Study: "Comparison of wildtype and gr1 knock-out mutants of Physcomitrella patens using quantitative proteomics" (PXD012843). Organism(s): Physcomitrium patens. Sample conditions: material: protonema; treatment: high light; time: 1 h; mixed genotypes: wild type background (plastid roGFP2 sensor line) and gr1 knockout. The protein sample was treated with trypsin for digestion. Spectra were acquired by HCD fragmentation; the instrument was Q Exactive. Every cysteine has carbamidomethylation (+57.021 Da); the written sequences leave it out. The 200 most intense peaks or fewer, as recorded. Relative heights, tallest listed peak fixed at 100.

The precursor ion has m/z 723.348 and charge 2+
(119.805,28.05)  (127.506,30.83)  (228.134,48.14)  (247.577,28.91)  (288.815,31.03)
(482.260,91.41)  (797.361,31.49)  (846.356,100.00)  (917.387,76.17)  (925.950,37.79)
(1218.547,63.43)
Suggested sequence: INSTLAGDDDTPAR, toss-up
Observed mass: 1444.681 Da
Identified fragments: 228.134: b2, 846.356: y8, 917.387: y9, 1218.547: y12